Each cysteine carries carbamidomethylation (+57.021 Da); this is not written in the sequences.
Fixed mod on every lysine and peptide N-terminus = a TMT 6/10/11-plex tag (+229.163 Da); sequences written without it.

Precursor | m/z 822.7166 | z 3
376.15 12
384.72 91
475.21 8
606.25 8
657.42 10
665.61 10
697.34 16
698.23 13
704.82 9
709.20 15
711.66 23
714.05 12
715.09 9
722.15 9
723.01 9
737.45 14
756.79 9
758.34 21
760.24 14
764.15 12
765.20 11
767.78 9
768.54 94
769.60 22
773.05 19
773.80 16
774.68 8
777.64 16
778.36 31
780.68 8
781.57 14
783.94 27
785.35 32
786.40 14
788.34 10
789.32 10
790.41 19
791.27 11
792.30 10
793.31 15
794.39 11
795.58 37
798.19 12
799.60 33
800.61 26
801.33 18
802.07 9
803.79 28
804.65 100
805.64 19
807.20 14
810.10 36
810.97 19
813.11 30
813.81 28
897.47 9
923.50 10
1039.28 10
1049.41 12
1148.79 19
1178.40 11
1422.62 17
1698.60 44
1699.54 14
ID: SDEDEDEEDEFEPPVVK
Conf.: 99%
Monoisotopic mass: 2465.1375 Da; Share of listed intensity explained: 30%; Backbone bonds with an ion: 7 of 16; Protein: Nucleolin (Ncl, P13383); Position in protein: 157-173; Taxon: Rattus norvegicus; Neutral mass: 2465.128 Da; Peptide ends: one end was not made by the enzyme
Peak labels: y1 (376.15), y2 (475.21), y5 (768.54), y5(2+) (384.72), y6 (897.47), b7 (1049.41), b8 (1178.40), b10 (1422.62), b10(2+) (711.66), b11(2+) (785.35), b12 (1698.60), y5 M+1 (769.60), b12 M+1 (1699.54)

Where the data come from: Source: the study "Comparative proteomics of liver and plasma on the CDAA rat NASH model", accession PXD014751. The biological material was derived from Rattus norvegicus. Experimental condition: strain: Han Wistar (RjHan:WI); time: 12 weeks on diet; diet: CDAA and CSAA animals mixed in one TMT plex. The digesting enzyme was trypsin. MS/MS on Orbitrap Fusion Lumos, fragmentation by CID. The fragment scans are low resolution (about ±0.5 m/z).